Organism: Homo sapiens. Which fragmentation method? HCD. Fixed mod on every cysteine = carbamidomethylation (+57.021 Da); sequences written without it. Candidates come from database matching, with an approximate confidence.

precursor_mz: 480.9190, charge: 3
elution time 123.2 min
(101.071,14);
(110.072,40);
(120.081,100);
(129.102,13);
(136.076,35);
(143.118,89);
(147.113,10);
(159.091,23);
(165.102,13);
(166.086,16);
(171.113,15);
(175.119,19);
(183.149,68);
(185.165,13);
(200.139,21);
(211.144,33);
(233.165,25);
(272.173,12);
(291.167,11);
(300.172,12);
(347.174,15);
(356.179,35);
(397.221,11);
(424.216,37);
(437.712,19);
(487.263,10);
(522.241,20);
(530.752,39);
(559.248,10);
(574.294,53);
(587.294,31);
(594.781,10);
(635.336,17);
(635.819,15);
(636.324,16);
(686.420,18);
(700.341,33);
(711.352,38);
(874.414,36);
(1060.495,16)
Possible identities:
1) GIPLWYHSQSPR (almost certain)
Modified residues: none
Formula: C67H97N19O17
Theoretical neutral mass: 1439.7310 Da
Precursor error: +2.9 ppm
Share of listed intensity explained: 71%
Bonds covered: 9 of 11
Protein match: SUN domain-containing protein 2 (SUN2, Q9UH99)
Organism: Homo sapiens
Assignments: 143.118 is a2, 183.149 is int. IP-CO, 574.294 is y5, 110.072 is H immonium, 530.752 is y8 2+, 711.352 is y6, 424.216 is y10 3+, 874.414 is y7, 136.076 is Y immonium, 356.179 is y6 2+, 211.144 is int. IP, 587.294 is y9 2+, 159.091 is W immonium, 522.241 is y8-NH3 2+, 437.712 is y7 2+, 175.119 is y1, 1060.495 is y8, 636.324 is y10 2+ isotope, 347.174 is y6-H2O 2+, 171.113 is b2, 635.819 is y10 2+, 101.071 is Q immonium, 272.173 is y2, 300.172 is int. LW, 397.221 is int. PLW, 487.263 is y4